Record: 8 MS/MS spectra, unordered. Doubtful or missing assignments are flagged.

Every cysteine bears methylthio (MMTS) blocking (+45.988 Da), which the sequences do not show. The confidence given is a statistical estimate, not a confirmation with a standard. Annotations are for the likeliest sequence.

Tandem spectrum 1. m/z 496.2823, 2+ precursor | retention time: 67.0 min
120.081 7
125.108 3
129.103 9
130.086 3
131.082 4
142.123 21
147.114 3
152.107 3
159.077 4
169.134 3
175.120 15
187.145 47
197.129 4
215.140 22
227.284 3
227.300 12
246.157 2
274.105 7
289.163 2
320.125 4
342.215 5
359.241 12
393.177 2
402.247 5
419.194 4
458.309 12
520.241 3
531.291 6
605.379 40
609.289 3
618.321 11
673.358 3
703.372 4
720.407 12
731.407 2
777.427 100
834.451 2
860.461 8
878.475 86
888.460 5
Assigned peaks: 120.08: immonium F, 131.08: internal-TG-CO, 159.08: internal-TG, 175.12: y1, 187.15: a2, 197.13: b2-H2O, 215.14: b2, 246.16: y2, 274.11: internal-TGD, 320.13: internal-GDF, 342.22: y3-NH3, 359.24: y3, 419.19: internal-GDFV, 458.31: y4, 605.38: y5, 720.41: y6, 777.43: y7, 860.46: y8-H2O, 878.48: y8
Sequences that fit:
1) ITGDFVLAR (confidence 99%)

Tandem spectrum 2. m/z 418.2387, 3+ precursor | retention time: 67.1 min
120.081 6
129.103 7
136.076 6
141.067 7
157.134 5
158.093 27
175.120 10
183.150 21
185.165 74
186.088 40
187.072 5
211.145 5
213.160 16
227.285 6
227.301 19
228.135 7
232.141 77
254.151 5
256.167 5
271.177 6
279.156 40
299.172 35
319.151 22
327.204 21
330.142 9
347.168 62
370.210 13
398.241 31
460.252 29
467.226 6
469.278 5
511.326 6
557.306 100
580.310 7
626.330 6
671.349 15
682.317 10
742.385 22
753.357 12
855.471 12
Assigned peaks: 158.09: y1-NH3, 175.12: y1, 183.15: internal-PI-CO, 185.17: a2, 186.09: internal-NA, 211.15: internal-PI, 213.16: b2, 228.14: internal-IN, 232.14: y2, 256.17: internal-ALA, 279.16: y5^2, 299.17: internal-INA, 327.20: b3, 330.14: y3-NH3, 347.17: y3, 370.21: internal-NALA, 398.24: b4, 460.25: y4, 511.33: b5, 557.31: y5, 671.35: y6, 742.39: y7, 855.47: y8
Sequences that fit:
1) VINALANPIDGR (confidence 99%)

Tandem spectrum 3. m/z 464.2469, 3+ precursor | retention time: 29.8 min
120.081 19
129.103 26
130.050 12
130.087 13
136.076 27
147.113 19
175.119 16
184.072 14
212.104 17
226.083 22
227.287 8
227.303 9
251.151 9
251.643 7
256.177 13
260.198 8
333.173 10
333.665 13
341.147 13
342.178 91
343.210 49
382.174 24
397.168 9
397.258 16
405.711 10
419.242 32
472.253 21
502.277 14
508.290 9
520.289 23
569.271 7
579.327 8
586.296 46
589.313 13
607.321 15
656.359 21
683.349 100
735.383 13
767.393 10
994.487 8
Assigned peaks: 120.08: b2-NH3^2, 129.10: y1-H2O, 130.09: y1-NH3, 136.08: immonium Y, 147.11: y1, 251.64: b4-H2O^2, 256.18: b2, 260.20: y2, 397.17: internal-MQH, 397.26: y3, 419.24: b3, 502.28: b4-H2O, 508.29: y4-NH3, 520.29: b4, 579.33: a5, 589.31: b5-H2O, 607.32: b5, 656.36: y5, 735.38: b6, 767.39: y6-NH3, 994.49: b8
Sequences that fit:
1) RVYTSQMQHLK (confidence 99%)

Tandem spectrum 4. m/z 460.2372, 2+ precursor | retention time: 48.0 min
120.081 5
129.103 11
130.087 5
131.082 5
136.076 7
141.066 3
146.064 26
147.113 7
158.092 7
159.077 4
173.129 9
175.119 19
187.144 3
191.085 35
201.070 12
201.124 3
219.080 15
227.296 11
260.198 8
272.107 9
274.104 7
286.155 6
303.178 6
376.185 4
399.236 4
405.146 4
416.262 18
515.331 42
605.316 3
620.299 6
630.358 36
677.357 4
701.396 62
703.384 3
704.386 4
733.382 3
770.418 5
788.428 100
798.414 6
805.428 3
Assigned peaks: 131.08: internal-SA-CO, 141.07: internal-SA-H2O, 158.09: y1-NH3, 159.08: internal-SA, 175.12: y1, 191.09: a2, 201.07: b2-H2O, 219.08: b2, 272.11: b3-H2O, 274.10: internal-SAD, 286.16: y2-NH3, 303.18: y2, 399.24: y3-NH3, 405.15: b4, 416.26: y3, 515.33: y4, 630.36: y5, 701.40: y6, 770.42: y7-H2O, 788.43: y7
Sequences that fit:
1) MSADVLQR (confidence 99%)

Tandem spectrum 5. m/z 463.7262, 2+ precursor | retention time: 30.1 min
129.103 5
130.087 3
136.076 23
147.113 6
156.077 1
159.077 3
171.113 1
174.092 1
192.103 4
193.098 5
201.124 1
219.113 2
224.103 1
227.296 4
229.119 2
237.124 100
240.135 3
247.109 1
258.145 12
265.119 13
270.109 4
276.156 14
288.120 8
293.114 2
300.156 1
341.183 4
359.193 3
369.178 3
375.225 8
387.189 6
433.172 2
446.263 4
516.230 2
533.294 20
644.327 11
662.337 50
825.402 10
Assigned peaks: 129.10: y1-H2O, 130.09: y1-NH3, 136.08: immonium Y, 147.11: y1, 159.08: internal-SA, 171.11: internal-AV, 201.12: internal-VE-CO, 229.12: internal-VE, 237.12: a2, 247.11: b2-H2O, 258.15: y2-H2O, 265.12: b2, 270.11: internal-ESA-H2O, 276.16: y2, 288.12: internal-ESA, 293.11: internal-YE, 300.16: internal-AVE, 375.23: y3, 387.19: internal-ESAV, 446.26: y4, 533.29: y5, 644.33: y6-H2O, 662.34: y6, 825.40: y7
Sequences that fit:
1) TYESAVEK (confidence 99%)

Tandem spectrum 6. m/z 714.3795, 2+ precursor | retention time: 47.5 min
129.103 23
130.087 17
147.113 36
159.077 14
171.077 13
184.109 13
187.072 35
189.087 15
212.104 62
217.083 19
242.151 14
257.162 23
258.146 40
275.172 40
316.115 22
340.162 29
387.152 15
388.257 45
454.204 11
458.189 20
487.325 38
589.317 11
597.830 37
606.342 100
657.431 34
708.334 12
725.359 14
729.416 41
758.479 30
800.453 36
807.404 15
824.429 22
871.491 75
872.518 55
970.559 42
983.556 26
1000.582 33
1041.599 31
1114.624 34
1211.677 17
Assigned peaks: 129.10: y1-H2O, 130.09: y1-NH3, 147.11: y1, 159.08: internal-TG, 184.11: internal-PN-CO, 189.09: a2, 212.10: internal-PN, 217.08: b2, 242.15: internal-IQ, 257.16: y2-H2O, 258.15: y2-NH3, 275.17: y2, 340.16: internal-PNQ, 388.26: y3, 454.20: internal-PNQN, 487.33: y4, 597.83: y11-NH3^2, 606.34: y11^2, 657.43: y6, 758.48: y7, 872.52: y8, 983.56: y9-NH3, 1000.58: y9, 1114.62: y10, 1211.68: y11
Sequences that fit:
1) TDPNQNTGIVIQK (confidence 99%)

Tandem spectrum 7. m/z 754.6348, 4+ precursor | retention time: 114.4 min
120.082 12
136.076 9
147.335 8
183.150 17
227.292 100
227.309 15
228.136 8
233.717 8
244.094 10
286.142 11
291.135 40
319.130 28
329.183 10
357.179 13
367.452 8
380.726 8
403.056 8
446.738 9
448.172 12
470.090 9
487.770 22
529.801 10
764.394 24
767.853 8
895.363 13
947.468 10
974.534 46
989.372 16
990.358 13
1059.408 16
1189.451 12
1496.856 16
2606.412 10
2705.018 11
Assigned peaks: 120.08: immonium F, 244.09: b3, 286.14: internal-DGL, 329.18: a4, 357.18: b4, 487.77: y9^2, 764.39: y7, 974.53: y9
Sequences that fit:
1) ADGLVTLTPSQDQEASSEVLPINFDGLAK (confidence 60%)

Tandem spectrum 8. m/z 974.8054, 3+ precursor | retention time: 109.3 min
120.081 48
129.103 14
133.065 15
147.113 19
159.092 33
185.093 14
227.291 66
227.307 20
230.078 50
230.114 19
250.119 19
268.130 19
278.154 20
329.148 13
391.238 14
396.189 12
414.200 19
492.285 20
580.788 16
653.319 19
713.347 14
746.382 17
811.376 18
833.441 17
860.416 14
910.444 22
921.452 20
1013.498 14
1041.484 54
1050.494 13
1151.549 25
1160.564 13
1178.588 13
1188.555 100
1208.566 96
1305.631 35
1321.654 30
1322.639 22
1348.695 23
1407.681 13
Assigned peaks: 120.08: immonium F, 129.10: y1-H2O, 147.11: y1, 159.09: immonium W, 185.09: internal-PS, 230.08: b2, 230.11: internal-TQ, 278.15: y2, 329.15: b3, 391.24: y3, 414.20: internal-PSTQ, 492.29: y4, 713.35: internal-PFHTVM, 811.38: b7, 910.44: b8, 921.45: y7, 1041.48: b9, 1050.49: y8, 1151.55: y9, 1160.56: a10, 1188.56: b10, 1208.57: y10, 1321.65: y11
Sequences that fit:
1) DNVPFHTVMFPSTQLGTEENWTLMK (confidence 90%)

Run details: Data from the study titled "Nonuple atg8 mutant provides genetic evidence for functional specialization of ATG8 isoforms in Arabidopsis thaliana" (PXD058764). Origin (species): Arabidopsis thaliana. Conditions of this sample: strain: Col-0; material: seedlings, 7-day-old; extract: streptavidin pull-down of biotinylated proteins, on-bead trypsin digest. Protease for the digest: trypsin. The fragmentation method was HCD, and the measurements were made on Orbitrap Exploris 480.